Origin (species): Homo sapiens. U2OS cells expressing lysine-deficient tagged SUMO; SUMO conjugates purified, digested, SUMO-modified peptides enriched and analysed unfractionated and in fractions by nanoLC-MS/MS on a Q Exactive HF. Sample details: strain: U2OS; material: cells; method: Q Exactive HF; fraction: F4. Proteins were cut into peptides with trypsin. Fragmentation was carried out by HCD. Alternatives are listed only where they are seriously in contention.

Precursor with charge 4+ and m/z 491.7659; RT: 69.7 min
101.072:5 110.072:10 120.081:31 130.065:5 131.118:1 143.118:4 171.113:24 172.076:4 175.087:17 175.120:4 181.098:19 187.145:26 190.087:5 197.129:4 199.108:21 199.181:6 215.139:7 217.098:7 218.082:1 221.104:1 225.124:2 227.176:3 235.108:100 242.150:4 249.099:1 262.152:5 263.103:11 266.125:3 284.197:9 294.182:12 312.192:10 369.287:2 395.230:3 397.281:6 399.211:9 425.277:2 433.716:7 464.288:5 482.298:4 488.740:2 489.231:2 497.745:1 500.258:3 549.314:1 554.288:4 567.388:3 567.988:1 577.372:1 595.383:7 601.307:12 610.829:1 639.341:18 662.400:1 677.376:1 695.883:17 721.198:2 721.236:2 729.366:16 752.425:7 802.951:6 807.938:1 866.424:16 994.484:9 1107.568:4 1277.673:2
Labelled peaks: 235.108 [a2], 120.081 [imm(F)], 187.145 [int TI-CO], 171.113 [int LG], 199.108 [int PT], 181.098 [int PT-H2O], 639.341 [y11++], 695.883 [y12++], 729.366 [y6], 866.424 [y7], 294.182 [int PTI-H2O], 601.307 [y5], 263.103 [b2], 110.072 [imm(H)], 312.192 [int PTI], 994.484 [y8], 399.211 [y3], 284.197 [int ILG], 752.425 [y13++], 433.716 [y7++], 215.139 [int TI], 595.383 [int PTILGL], 802.951 [y14++], 199.181 [int IL-CO], 397.281 [int ILGL], 262.152 [y2], 101.072 [imm(Q)], 175.120 [y1], 482.298 [int PTILG], 197.129 [int TI-H2O], 242.150 [int LQ], 1107.568 [y9], 143.118 [int LG-CO], 554.288 [y9++], 227.176 [int IL], 500.258 [y4], 266.125 [int QH], 425.277 [int PTIL], 489.231 [y8-NH3++], 488.740 [y8-H2O++], 1277.673 [y11], 610.829 [y10++], 567.988 [y15+++], 497.745 [y8++]
Interpretation: DFPTILGLLQHQTTHSR
Certainty: confident
Chemical formula: C87H138N26O26 | Calculated mass: 1963.0276 Da | Mass error: +3.5 ppm | Cleavages seen: 15 of 16 | Protein: Zinc finger protein 549 (ZNF549, Q6P9A3) | Protein's organism: Homo sapiens | Stretches of unproven order: D1-F2